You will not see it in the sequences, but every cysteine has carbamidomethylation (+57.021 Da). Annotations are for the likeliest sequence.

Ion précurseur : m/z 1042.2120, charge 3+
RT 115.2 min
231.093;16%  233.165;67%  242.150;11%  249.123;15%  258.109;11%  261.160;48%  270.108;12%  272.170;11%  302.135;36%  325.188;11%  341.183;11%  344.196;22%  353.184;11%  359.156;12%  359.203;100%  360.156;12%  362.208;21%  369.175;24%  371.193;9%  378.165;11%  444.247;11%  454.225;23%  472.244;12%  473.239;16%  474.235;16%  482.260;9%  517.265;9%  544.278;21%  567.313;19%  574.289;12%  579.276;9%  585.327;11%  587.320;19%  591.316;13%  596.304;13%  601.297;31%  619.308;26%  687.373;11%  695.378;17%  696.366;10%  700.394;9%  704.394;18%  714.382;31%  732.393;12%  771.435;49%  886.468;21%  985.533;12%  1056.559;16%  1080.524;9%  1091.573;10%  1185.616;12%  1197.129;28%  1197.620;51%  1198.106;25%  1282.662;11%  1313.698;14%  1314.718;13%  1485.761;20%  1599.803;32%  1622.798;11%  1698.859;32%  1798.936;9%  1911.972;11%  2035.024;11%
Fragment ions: 272.170 [y2+], 359.203 [y3+], 474.235 [y4+], 587.320 [y5+], 700.394 [y6+], 771.435 [y7+], 886.468 [y8+], 985.533 [y9+], 1056.559 [y10+], 1185.616 [y11+], 1313.698 [y12+], 1485.761 [y14+], 1599.803 [y15+], 1698.859 [y16+], 1911.972 [y18+], 1197.129 [y23++], 261.160 [b2+], 362.208 [b3+], 619.308 [b6+], 732.393 [b7+], 344.196 [b3-H2O+], 473.239 [b4-H2O+], 544.278 [b5-H2O+], 601.297 [b6-H2O+], 714.382 [b7-H2O+], 233.165 [a2+], 591.316 [a6+], 704.394 [a7+], 242.150 [internal AGL], 249.123 [internal FT], 258.109 [internal EAG], 270.108 [internal PDG], 302.135 [internal TEA], 359.156 [internal TEAG], 360.156 [internal FTE-H2O], 369.175 [internal PDGV], 371.193 [internal EAGL], 378.165 [internal FTE], 482.260 [internal PDGVL], 596.304 [internal PDGVLN]
Rank 1: LFTEAGLPDGVLNVVNGDKEAVDAILDSPR
Match probability: 99%
Could also be: -
PTMs: none; Formula: C137H222N36O47; Monoisotopic mass: 3123.6088 Da; Error: +1.7 ppm; Matched intensity: 73%; Backbone bonds with an ion: 19 of 29; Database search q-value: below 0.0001; Measured neutral mass: 3123.614 Da

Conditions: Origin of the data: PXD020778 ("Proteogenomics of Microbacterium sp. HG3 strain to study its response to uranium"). The analysed material came from Microbacterium sp. Experimental condition: strain: HG3. The digestion used trypsin. Measured on Q Exactive HF.